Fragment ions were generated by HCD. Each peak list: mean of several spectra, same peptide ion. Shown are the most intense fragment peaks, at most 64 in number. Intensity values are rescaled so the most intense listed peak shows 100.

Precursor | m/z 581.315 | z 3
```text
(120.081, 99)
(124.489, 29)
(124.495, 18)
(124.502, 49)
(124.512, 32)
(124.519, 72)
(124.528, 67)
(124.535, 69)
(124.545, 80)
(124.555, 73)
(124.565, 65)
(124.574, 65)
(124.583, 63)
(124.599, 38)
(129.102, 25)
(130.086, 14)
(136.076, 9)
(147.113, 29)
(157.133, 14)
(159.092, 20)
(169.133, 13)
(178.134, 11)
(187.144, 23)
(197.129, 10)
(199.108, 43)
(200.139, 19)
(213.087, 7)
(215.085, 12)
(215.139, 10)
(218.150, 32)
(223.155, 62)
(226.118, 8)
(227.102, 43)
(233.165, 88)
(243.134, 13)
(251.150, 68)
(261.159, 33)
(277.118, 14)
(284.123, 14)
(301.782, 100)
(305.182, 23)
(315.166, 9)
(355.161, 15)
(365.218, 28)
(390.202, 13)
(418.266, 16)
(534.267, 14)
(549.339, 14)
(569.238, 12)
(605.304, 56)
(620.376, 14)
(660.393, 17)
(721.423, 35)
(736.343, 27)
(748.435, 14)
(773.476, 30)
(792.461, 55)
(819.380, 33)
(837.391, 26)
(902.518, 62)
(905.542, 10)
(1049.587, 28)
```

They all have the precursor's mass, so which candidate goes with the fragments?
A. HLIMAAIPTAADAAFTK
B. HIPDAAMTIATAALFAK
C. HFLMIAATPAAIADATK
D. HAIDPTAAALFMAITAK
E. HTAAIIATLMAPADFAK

B
Counting the matched b and y ions gives 3 for A, 13 for B, 2 for C, 3 for D and 3 for E.

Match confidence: 99%
Fragment ions: {"120.081": "imm(F)", "251.150": "b2", "223.155": "a2", "605.304": "b6", "792.461": "y8", "721.423": "y7", "819.380": "b8-H2O", "218.150": "y2", "147.113": "y1", "365.218": "y3", "736.343": "b7", "837.391": "b8", "129.102": "y1-H2O", "200.139": "y2-H2O", "355.161": "int(PDAA)", "534.267": "b5", "130.086": "y1-NH3", "549.339": "y5", "620.376": "y6", "284.123": "int(PDA)", "905.542": "y9", "315.166": "int(ATAA)"}